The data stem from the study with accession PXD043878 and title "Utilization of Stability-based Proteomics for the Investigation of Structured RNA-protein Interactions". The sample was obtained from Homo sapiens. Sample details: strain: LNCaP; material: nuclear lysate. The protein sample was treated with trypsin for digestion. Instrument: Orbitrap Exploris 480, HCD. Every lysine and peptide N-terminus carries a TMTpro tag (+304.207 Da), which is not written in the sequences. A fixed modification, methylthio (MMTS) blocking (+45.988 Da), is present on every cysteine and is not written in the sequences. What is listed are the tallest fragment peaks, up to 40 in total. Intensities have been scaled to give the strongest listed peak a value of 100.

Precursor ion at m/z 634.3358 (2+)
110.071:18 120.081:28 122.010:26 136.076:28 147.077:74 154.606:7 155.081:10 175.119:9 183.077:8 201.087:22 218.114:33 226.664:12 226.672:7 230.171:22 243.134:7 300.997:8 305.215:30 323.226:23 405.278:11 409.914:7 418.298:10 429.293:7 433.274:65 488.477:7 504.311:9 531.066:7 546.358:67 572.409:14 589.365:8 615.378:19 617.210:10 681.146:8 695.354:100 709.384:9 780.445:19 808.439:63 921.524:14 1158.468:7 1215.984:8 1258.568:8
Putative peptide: QLCLIEAQ [99%]
Intensity explained: 59%; Protein: Ribosome-binding protein 1 (RRBP1, Q9P2E9); Stretches of unproven order: none
Fragment assignments:
m/z 147.08: y1
m/z 218.11: y2
m/z 433.27: b1
m/z 546.36: b2
m/z 695.35: b3
m/z 808.44: b4
m/z 921.52: b5
m/z 201.09: y2-NH3
m/z 405.28: a1
m/z 780.45: a4
m/z 243.13: internal IE
m/z 305.22: tag ion